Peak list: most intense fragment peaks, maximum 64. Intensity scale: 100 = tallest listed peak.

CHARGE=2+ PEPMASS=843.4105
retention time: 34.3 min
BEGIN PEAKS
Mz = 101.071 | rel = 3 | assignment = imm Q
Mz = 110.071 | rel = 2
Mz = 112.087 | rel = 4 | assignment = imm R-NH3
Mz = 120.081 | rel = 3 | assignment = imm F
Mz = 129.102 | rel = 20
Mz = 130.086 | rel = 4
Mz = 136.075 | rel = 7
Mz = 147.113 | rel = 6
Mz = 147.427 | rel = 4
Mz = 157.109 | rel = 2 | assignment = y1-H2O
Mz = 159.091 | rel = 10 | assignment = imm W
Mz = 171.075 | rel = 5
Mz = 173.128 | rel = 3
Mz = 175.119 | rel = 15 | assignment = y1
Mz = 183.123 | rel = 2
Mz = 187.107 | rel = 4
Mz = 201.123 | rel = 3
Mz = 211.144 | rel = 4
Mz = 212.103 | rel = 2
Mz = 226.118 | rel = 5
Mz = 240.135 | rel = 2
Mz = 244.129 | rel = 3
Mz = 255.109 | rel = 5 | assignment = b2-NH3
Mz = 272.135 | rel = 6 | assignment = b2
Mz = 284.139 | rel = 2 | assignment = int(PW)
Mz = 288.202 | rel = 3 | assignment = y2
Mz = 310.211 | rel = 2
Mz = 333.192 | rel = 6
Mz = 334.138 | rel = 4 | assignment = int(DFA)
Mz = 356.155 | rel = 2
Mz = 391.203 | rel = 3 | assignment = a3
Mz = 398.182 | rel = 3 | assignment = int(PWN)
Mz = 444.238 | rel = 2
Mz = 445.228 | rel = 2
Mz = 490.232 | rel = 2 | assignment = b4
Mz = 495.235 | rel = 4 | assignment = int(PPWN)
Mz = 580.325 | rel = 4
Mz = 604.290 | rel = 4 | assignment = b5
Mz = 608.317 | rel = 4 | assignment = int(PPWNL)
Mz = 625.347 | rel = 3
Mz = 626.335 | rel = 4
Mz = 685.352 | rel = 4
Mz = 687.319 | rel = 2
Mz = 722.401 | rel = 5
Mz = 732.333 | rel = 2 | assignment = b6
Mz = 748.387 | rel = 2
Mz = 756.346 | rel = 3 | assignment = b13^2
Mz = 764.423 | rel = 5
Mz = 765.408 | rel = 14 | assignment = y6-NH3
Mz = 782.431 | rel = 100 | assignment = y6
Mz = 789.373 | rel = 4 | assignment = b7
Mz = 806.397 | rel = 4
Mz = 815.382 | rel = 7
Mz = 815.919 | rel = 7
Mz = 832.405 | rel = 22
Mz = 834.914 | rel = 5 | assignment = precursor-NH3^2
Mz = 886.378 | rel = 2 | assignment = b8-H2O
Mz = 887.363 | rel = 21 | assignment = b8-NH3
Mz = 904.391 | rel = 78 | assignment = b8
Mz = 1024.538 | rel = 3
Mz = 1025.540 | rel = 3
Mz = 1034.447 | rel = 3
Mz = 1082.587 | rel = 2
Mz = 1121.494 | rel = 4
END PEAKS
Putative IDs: {"RDFANQGDPPWNLR": "secure"}
Matched intensity: 63%
Cleavages seen: 8 of 13
Observed mass: 1684.806 Da

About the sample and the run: Recorded for this sample: run type: standard. Fragmentation used: HCD. Source: synthetic peptides.